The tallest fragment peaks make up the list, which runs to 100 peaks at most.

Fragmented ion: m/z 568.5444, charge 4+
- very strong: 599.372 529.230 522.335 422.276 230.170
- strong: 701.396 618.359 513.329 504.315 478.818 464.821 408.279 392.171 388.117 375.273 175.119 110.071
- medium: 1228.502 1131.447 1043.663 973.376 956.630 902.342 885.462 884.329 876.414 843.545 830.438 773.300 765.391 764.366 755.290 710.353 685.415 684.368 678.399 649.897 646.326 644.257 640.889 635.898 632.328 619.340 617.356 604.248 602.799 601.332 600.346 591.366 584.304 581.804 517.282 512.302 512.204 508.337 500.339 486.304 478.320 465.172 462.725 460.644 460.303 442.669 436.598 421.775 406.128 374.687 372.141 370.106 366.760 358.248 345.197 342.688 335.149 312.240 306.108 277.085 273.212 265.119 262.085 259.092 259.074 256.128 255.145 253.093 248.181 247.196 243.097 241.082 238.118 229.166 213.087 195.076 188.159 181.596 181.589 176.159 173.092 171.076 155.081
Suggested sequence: (+229.16)-K(+229.16)AGQLSPGTAEEDHGC(+57.02)R
Posterior probability: 0.99
Modified residues: a TMT 6/10/11-plex tag on the N-terminus, a TMT 6/10/11-plex tag on K1 and carbamidomethylation on C16; Chemical formula: C88[13C]8H157N27[15N]2O32S; Monoisotopic mass: 2270.1479 Da; Cleavages seen: 14 of 16; Observed mass: 2270.148 Da; Order not fixed by the main ion series: K1-G3
Interpreted peaks:
110.07,Imm-H
155.08,internal PG
173.09,internal TA
175.12,y1+
230.17,intact tag
238.12,internal PGT-H2O
241.08,internal EE-H2O
253.09,internal DH
256.13,internal PGT
259.09,internal EE
265.12,y4++
335.15,y2+
358.25,b3++
392.17,y3+
422.28,b4++
442.67,y7-H2O++
478.82,b5++
512.20,y4-NH3+
513.33,b6-H2O++
522.34,b6++
529.23,y4+
599.37,b8++
640.89,b9-H2O++
644.26,y5+
649.90,b9++
685.42,b10++
755.29,y6-H2O+
773.30,y6+
843.55,b4+
884.33,y7-H2O+
902.34,y7+
956.63,b5+
973.38,y8+
1043.66,b6+
1131.45,y10+
1228.50,y11+

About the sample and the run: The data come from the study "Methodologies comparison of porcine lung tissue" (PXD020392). Biological source: Sus scrofa domesticus. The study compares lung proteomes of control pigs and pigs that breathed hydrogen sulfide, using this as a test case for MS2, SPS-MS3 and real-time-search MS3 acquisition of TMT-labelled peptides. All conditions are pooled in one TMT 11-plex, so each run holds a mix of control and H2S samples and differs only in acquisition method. Conditions of this sample: material: lung tissue; tmt mix: control and hydrogen sulfide inhalation lung samples; fraction: fraction 4. Peptides were produced with trypsin as the protease. How were the spectra acquired? On Orbitrap Fusion Lumos, using HCD.